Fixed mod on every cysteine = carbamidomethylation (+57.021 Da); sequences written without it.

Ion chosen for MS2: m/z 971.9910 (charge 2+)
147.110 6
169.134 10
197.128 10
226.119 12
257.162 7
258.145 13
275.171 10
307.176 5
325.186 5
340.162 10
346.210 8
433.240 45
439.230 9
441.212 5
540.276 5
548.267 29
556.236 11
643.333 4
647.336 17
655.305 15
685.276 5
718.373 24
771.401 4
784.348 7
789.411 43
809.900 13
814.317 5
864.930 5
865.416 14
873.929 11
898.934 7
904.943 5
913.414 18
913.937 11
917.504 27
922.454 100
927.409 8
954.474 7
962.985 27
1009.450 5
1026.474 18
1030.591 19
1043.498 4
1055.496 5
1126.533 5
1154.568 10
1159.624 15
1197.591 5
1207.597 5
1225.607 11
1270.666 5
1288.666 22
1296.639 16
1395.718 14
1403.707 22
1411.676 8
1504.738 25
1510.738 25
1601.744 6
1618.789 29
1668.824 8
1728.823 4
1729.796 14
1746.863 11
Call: VPQNTDEELKAAVDSAQK
Est. probability: 99%
Chemical formula: C81H135N23O32
Theoretical neutral mass: 1941.9643 Da
Explained intensity: 88%
Cleavages seen: 17 of 17
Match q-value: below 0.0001
Species: Sordaria macrospora
Neutral mass: 1941.967 Da
Order not shown by the fragments: none
Fragment annotation:
  922.45 y17 2+
  433.24 y4
  789.41 y8
  1618.79 y15
  548.27 y5
  917.50 y9
  962.99 p-H2O 2+
  1510.74 b14
  1504.74 y14
  718.37 y7
  1288.67 y12
  1403.71 y13
  1030.59 y10
  1026.47 b9
  647.34 y6
  1296.64 b12
  1159.62 y11
  655.31 b6
  865.42 y16-NH3 2+
  1395.72 b13
  258.15 y2-NH3
  809.90 y15 2+
  226.12 int(PQ)
  1225.61 b11
  556.24 int(PQNTD)
  1746.86 y16
  913.94 y17-NH3 2+
  873.93 y16 2+
  169.13 a2
  1154.57 b10
  275.17 y2
  197.13 b2
  340.16 int(PQN)
  439.23 b4
  346.21 y3
  784.35 b7
  898.93 b17 2+
  257.16 y2-H2O
  147.11 y1
  540.28 b5
  685.28 int(PQNTDE)
  1207.60 b11-H2O
  307.18 b3-H2O
  1270.67 y12-H2O
  441.21 int(PQNT)
  325.19 b3
  1009.45 b9-NH3
  864.93 y16-H2O 2+
  771.40 y8-H2O

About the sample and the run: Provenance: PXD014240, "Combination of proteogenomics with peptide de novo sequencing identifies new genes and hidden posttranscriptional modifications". The sample comes from Sordaria macrospora. Recorded for this sample: strain: R19027 (wild type); genotype: wild type; genome: PRJNA391581; material: mycelium; time: 7 days; medium: BMM liquid medium; method: trypsin digestion, pH 8. The peptides come from proteins digested with trypsin.